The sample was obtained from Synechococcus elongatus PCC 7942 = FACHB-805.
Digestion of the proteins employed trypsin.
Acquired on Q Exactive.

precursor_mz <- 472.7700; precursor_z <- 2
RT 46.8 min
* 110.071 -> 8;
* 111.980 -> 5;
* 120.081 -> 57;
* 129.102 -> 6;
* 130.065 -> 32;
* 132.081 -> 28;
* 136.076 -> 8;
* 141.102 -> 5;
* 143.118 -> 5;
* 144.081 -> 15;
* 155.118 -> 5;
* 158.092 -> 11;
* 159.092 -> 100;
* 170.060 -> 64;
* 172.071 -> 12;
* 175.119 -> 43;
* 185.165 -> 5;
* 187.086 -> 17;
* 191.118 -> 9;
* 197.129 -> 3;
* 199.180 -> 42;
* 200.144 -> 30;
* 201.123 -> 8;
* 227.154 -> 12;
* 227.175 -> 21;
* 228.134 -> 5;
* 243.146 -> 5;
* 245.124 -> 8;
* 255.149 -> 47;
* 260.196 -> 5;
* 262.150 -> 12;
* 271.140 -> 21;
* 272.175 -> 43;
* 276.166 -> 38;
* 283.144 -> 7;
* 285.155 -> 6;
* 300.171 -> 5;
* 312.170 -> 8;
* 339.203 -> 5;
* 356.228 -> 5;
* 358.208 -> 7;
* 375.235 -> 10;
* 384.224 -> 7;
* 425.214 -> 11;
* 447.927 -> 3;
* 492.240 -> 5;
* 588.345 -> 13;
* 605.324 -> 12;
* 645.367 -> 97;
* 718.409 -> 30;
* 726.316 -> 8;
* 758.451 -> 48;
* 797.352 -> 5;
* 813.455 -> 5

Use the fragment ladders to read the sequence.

Precursor m/z = 472.7700, charge = 2+, neutral mass = 943.525 Da.

y series | from C-terminus | start H2O + H+ (19.018):
y1 175.119: +156.101 = R
y2 262.150: +87.031 = S
y3 375.235: +113.085 = L/I
y5 588.345: +213.110 = maybe G + R, or N + V; order not shown
y6 645.367: +57.022 = G
y7 758.451: +113.084 = L/I
Last y ion to whole peptide (MH+): 186.08 = W

These singly charged ions give only part of the sequence: WLG(213.110 Da)LSR. L is written for L/I.

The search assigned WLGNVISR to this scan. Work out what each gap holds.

213.110 Da is NV, whose residues add up to 213.111.
Whole peptide: calculated 943.524 Da, measured 943.525.

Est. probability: 0.99
Labelled peaks: 158.092 y1-NH3; 159.092 imm W; 175.119 y1; 245.124 y2-NH3; 262.150 y2; 271.140 internal GNV; 272.175 a2; 285.155 internal LGN; 300.171 b2; 358.208 y3-NH3; 375.235 y3; 384.224 internal LGNV; 588.345 y5; 645.367 y6; 758.451 y7